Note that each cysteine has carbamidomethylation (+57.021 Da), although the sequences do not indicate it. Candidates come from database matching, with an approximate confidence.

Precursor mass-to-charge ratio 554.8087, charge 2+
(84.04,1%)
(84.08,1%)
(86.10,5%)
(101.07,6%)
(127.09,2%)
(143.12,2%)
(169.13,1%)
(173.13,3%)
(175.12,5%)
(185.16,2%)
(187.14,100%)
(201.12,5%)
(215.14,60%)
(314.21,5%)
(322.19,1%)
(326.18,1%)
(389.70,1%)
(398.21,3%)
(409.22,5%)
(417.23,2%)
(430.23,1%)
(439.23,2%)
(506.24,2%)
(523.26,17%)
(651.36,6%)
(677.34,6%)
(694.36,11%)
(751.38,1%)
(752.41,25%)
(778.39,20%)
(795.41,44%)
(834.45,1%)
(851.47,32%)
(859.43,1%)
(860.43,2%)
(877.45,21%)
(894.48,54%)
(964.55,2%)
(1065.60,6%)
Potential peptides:
1) TLVTK(+43.01)NSFR | 0.90
PTMs: carbamylation on K5 | Molecular formula: C48H81N15O15 | Theoretical neutral mass: 1107.6037 Da | Intensity explained: 80% | Backbone bonds with an ion: 7 of 8 | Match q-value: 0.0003 | Measured neutral mass: 1107.603 Da | Residues whose order the peaks leave open: T1-L2
Matched peaks:
86.10,Imm-L/I
173.13,VT-CO internal
175.12,y(1)
187.14,a(2)
201.12,VT internal
215.14,b(2)
314.21,b(3)
322.19,y(2)
389.70,y(6)-NH3^2
398.21,y(6)^2
409.22,y(3)
439.23,y(7)-NH3^2
506.24,y(4)-NH3
523.26,y(4)
677.34,y(5)-NH3
694.36,y(5)
778.39,y(6)-NH3
795.41,y(6)
877.45,y(7)-NH3
894.48,y(7)

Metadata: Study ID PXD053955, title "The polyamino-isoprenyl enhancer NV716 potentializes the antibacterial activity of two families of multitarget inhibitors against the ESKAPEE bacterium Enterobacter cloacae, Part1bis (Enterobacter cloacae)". Sample origin: Enterobacter cloacae. For digestion, trypsin was used. Instrument of acquisition: Q Exactive Plus. Charge deconvolution was applied to those fragments whose charge was readable.